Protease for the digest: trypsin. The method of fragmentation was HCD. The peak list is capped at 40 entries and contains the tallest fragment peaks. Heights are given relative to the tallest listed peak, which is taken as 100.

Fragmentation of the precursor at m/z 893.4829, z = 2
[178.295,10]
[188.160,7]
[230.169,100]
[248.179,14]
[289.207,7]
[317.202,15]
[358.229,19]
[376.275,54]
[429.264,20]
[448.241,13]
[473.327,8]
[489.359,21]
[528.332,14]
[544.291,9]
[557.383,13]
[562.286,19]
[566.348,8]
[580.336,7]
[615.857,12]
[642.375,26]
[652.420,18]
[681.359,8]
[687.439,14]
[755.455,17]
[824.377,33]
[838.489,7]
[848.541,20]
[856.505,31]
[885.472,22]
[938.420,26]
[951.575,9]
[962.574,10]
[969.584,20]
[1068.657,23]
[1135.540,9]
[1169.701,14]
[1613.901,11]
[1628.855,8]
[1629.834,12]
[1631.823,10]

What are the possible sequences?
#1 (tmt)-SMNFDNPVYLK(tmt) - high, 99%

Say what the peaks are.
376.275 → y1
489.359 → y2
652.420 → y3
848.541 → y5
317.202 → b1
448.241 → b2
562.286 → b3
824.377 → b5
938.420 → b6
289.207 → a1
230.169 → whole tag